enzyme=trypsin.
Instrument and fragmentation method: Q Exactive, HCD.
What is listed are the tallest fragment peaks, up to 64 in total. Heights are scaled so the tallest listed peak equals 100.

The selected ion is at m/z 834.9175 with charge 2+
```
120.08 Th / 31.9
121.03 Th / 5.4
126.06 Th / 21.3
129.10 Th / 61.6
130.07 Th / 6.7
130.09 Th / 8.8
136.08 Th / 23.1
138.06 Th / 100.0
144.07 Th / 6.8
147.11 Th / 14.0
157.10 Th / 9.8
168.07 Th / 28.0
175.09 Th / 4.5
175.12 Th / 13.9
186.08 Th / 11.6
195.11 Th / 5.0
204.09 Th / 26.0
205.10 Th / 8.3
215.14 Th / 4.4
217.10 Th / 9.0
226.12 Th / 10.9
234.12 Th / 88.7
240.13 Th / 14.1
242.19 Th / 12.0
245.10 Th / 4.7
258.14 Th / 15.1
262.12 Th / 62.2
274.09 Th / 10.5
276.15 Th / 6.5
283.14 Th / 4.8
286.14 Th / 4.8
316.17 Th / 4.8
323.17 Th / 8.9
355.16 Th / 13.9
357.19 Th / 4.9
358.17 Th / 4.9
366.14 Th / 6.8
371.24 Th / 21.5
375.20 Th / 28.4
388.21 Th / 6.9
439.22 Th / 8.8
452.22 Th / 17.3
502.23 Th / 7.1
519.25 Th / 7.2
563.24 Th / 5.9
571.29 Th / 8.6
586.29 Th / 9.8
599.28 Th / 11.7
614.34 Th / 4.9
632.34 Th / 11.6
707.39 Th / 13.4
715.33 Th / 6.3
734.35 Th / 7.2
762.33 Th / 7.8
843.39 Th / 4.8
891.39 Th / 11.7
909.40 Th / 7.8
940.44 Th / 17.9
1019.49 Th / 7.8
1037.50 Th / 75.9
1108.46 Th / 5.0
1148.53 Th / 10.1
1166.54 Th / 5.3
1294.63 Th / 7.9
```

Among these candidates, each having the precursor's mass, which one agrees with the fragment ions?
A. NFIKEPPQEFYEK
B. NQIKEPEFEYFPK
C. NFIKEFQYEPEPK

Option A, NFIKEPPQEFYEK. Count the b and y ions that match: 14 for A, 1 for B and 8 for C.

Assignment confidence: 99%
Interpreted peaks: [(120.08, "Imm-F"), (129.10, "y1-H2O"), (130.09, "y1-NH3"), (136.08, "Imm-Y"), (147.11, "y1"), (195.11, "internal PP"), (226.12, "internal PQ"), (234.12, "a2"), (242.19, "internal IK"), (245.10, "b2-NH3"), (258.14, "y2-H2O"), (262.12, "b2"), (276.15, "y2"), (323.17, "internal PPQ"), (355.16, "internal PQE"), (357.19, "b3-H2O"), (358.17, "b3-NH3"), (375.20, "b3"), (439.22, "y3"), (452.22, "internal EPPQ"), (502.23, "internal PQEF"), (519.25, "y8^2"), (586.29, "y4"), (599.28, "internal PPQEF"), (632.34, "b5"), (715.33, "y5"), (843.39, "y6"), (940.44, "y7"), (1019.49, "y8-H2O"), (1037.50, "y8"), (1148.53, "y9-H2O"), (1166.54, "y9"), (1294.63, "y10")]